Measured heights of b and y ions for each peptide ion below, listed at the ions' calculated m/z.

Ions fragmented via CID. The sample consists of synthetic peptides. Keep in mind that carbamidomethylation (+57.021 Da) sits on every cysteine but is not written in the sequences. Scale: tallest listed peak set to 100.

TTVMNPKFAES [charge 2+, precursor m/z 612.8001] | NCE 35
203.1026(8.0)[b2] 235.0925(5.0)[y2]
302.1711(10.0)[b3] 306.1296(3.0)[y3]
396.6980(3.0)[y7++] 433.2115(13.0)[b4]
453.1980(8.0)[y4] 511.7524(16.0)[y9++]
547.2545(26.0)[b5] 560.2788(100.0)[b10++]
562.2762(2.0)[y10++] 581.2930(11.0)[y5]
644.3073(2.0)[b6] 678.3457(56.0)[y6]
772.4022(5.0)[b7] 792.3887(34.0)[y7]
919.4706(6.0)[b8] 923.4291(26.0)[y8]
990.5077(18.0)[b9] 1022.4976(18.0)[y9]
1119.5503(8.0)[b10]

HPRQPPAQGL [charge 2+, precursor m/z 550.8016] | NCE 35
235.1190(16.0)[b2] 317.1819(3.0)[y3]
357.1957(2.0)[b6++] 388.2191(8.0)[y4]
391.2201(2.0)[b3] 392.7143(3.0)[b7++]
433.7458(7.0)[y8++] 456.7436(36.0)[b8++]
482.2722(44.0)[y9++] 485.2718(100.0)[y5]
519.2786(17.0)[b4] 582.3246(18.0)[y6]
616.3314(3.0)[b5] 710.3832(11.0)[y7]
713.3842(5.0)[b6] 784.4213(7.0)[b7]
866.4843(20.0)[y8] 912.4799(2.0)[b8]
963.5370(21.0)[y9]

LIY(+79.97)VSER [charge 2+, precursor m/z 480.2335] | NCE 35
175.1190(2.0)[y1] 227.1754(13.0)[b2]
304.1616(2.0)[y2] 391.1936(6.0)[y3]
423.6915(14.0)[y6++] 470.2051(13.0)[b3]
490.2620(12.0)[y4] 569.2735(3.0)[b4]
656.3055(1.0)[b5] 733.2916(100.0)[y5]
785.3481(1.0)[b6] 846.3757(5.0)[y6]

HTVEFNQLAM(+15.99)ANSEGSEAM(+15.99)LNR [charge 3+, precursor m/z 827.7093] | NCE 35
289.1619(20.0)[y2] 310.6629(3.3)[y5++]
338.1823(3.3)[b3] 364.6718(1.7)[b6++]
375.1842(3.3)[y6++] 402.2459(28.3)[y3]
428.7010(10.0)[b7++] 467.2249(8.3)[b4]
485.2431(15.0)[b8++] 511.7322(3.3)[y9++]
520.7616(16.7)[b9++] 549.2814(51.7)[y4]
555.2482(8.3)[y10++] 594.2793(33.3)[b10++]
612.2697(6.7)[y11++] 614.2933(13.3)[b5]
620.3185(66.7)[y5] 629.7979(33.3)[b11++]
647.7883(8.3)[y12++] 686.8193(38.3)[b12++]
721.3060(31.7)[y13++] 728.3362(15.0)[b6]
730.3354(55.0)[b13++] 749.3610(38.3)[y6]
756.8245(18.3)[y14++] 794.8566(65.0)[b14++]
813.3665(11.7)[y15++] 836.3931(20.0)[y7]
856.3948(30.0)[b7] 866.8834(13.3)[b16++]
877.3958(8.3)[y16++] 893.4146(100.0)[y8]
931.4047(53.3)[b17++] 934.4173(6.7)[y17++]
966.9233(43.3)[b18++] 969.4789(31.7)[b8]
1007.9515(3.3)[y18++] 1022.4572(43.3)[y9]
1040.5160(88.3)[b9] 1072.4728(5.0)[y19++]
1096.9830(73.3)[b20++] 1109.4891(31.7)[y10]
1122.0070(3.3)[y20++] 1154.0044(66.7)[b21++]
1187.5514(21.7)[b10] 1223.5321(15.0)[y11]
1258.5885(18.3)[b11] 1294.5692(8.3)[y12]
1372.6315(10.0)[b12] 1441.6046(6.7)[y13]
1459.6635(3.3)[b13] 1512.6417(3.3)[y14]

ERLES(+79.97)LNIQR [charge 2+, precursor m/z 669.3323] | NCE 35
286.1510(17.0)[b2] 303.1775(16.0)[y2]
322.1979(1.0)[y5++] 348.1416(4.0)[b5++]
399.2350(11.0)[b3] 405.6971(7.0)[y6++]
416.2616(19.0)[y3] 461.7051(6.0)[b7++]
470.2184(6.0)[y7++] 518.2472(15.0)[b8++]
526.7604(10.0)[y8++] 528.2776(36.0)[b4]
530.3045(39.0)[y4] 604.8110(100.0)[y9++]
643.3886(58.0)[y5] 695.2760(4.0)[b5]
808.3600(6.0)[b6] 810.3870(44.0)[y6]
922.4030(13.0)[b7] 939.4296(6.0)[y7]
1035.4871(10.0)[b8] 1052.5135(15.0)[y8]
1163.5457(14.0)[b9] 1208.6147(1.0)[y9]